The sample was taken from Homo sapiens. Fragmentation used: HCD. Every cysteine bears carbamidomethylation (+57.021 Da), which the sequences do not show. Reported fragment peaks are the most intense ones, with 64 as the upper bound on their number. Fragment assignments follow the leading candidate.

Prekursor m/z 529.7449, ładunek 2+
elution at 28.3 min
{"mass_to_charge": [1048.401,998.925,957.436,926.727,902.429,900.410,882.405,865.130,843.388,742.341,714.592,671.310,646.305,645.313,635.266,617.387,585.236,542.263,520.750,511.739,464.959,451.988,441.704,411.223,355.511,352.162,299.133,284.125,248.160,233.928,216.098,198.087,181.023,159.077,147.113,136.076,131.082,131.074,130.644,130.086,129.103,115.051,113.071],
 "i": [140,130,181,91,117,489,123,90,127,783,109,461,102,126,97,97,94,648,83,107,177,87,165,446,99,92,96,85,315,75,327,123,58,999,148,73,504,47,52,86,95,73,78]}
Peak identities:
115.051,GG internal
129.103,y1-H2O
130.086,y1-NH3
131.082,a2
136.076,imm. Y
147.113,y1
159.077,b2
198.087,b3-H2O
216.098,b3
248.160,y2
299.133,b4-H2O
411.223,y3
441.704,y8-H2O++
542.263,y4
671.310,y5
742.341,y6
843.388,y7
882.405,y8-H2O
900.410,y8
957.436,y9
Interpretation: TGGTAEMYTK, probability 0.99
Modifications: none
Molecular formula: C44H71N11O17S
Monoisotopic mass: 1057.4750 Da
Precursor error: +0.2 ppm
Share of listed intensity explained: 74%
Protein: Ribosyldihydronicotinamide dehydrogenase [quinone] (NQO2, P16083)
Protein positions: 149-158
Organism: Homo sapiens